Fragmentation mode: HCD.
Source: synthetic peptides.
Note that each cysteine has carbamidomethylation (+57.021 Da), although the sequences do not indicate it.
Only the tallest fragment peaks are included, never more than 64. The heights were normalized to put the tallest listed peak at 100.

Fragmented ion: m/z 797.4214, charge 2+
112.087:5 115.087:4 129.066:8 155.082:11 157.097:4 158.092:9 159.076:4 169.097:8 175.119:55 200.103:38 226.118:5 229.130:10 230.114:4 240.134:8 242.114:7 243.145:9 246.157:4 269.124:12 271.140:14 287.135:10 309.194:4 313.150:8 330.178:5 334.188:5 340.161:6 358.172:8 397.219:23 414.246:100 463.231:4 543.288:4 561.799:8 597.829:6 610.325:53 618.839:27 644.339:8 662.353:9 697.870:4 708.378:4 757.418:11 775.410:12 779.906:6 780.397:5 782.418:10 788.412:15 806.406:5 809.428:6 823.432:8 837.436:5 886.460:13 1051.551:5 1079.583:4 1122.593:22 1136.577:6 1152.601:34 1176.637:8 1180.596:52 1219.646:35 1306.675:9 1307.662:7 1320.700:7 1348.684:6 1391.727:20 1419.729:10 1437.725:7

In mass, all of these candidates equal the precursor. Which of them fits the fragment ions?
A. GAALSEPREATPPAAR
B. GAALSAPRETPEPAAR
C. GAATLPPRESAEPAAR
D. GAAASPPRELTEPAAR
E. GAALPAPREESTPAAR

Which one? D, GAAASPPRELTEPAAR. Matches (b and y ions) = 10 for A, 11 for B, 11 for C, 19 for D and 9 for E.

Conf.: 99%
Marked peaks: 175.119 is y1, 246.157 is y2, 414.246 is y4, 543.288 is y5, 644.339 is y6, 757.418 is y7, 886.460 is y8, 618.839 is y11(2+), 662.353 is y12(2+), 697.870 is y13(2+), 129.066 is b2, 200.103 is b3, 271.140 is b4, 358.172 is b5, 708.378 is b8, 1051.551 is b11, 1180.596 is b12, 1348.684 is b14, 1419.729 is b15, 158.092 is y1-NH3, 229.130 is y2-NH3, 397.219 is y4-NH3, 1122.593 is y10-NH3, 561.799 is y10-NH3(2+), 1219.646 is y11-NH3, 610.325 is y11-NH3(2+), 1306.675 is y12-NH3, 340.161 is b5-H2O, 243.145 is a4, 330.178 is a5, 1152.601 is a12, 1391.727 is a15, 788.412 is prec-H2O(2+), 159.076 is AS internal, 169.097 is PA internal, 230.114 is AAS internal, 240.134 is PAA internal, 112.087 is immonium R-NH3